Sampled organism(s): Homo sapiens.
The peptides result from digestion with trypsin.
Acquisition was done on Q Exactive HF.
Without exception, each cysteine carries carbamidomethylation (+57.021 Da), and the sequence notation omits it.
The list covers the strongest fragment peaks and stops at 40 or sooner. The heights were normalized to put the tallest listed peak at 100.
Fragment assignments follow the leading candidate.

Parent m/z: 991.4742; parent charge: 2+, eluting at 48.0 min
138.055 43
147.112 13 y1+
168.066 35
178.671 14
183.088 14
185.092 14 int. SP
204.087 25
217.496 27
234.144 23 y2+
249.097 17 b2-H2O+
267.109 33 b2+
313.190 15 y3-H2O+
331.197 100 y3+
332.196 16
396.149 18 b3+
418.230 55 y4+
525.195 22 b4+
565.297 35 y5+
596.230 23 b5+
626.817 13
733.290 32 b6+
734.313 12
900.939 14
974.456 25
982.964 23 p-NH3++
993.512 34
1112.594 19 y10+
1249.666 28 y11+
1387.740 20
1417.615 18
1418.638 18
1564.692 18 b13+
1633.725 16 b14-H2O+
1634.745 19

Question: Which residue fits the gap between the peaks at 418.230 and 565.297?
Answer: The separation is 147.067, consistent with phenylalanine (F) at residue mass 147.068.

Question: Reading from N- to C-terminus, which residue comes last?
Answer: Lysine, K.

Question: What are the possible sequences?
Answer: EHEEAHHTAYLVFSPSK, almost certain

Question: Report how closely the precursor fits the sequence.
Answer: Calculation gives m/z 991.4738, hence an error of +0.4 ppm.

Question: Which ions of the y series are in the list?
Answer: y1, y2, y3, y4, y5, y10 and y11.